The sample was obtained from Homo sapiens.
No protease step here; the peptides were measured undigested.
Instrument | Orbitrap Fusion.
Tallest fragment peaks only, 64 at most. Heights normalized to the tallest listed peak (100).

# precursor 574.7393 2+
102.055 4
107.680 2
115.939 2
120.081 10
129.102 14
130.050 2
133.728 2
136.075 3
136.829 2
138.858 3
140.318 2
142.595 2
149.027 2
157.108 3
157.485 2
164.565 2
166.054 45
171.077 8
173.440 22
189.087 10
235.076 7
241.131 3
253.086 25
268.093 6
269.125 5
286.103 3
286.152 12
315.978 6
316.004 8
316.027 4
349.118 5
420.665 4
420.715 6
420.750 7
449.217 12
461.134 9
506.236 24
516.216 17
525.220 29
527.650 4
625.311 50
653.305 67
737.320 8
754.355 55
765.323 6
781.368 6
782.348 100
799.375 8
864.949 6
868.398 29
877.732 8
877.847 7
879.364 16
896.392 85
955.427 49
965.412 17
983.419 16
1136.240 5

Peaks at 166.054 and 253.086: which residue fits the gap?
A residue mass of 87.032, that of serine (S), matches the observed gap of 87.032.

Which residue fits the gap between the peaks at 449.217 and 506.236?
Subtraction gives 57.019, which matches the residue mass of glycine (G) (57.021).

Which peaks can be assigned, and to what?
y1 +M(ox) at 166.054; y2 +S at 253.086; b2 +RE at 286.152; b3 +Y at 449.217; b4 +G at 506.236; b5 +F at 653.305; b6 +E at 782.348; b7 +N at 896.392; b8 +S at 983.419; y2-CH4SO at 189.087; y2-H2O at 235.076; y3-H2O at 349.118; b2-NH3 at 269.125; b6-NH3 at 765.323; b7-NH3 at 879.364; b8-H2O at 965.412; a5 at 625.311; a6 at 754.355; a7 at 868.398; a8 at 955.427; imm. E at 102.055; imm. F at 120.081; imm. Y at 136.075

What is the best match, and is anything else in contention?
#1 REYGFENSM(ox), probability 99%

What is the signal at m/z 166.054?
m/z 166.054 represents y1, namely the last residue (M), charge 1+.

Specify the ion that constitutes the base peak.
That peak, m/z 782.348, is b6: the first 6 residues (REYGFE), charge 1+.

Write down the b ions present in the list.
b2, b3, b4, b5, b6, b7 and b8.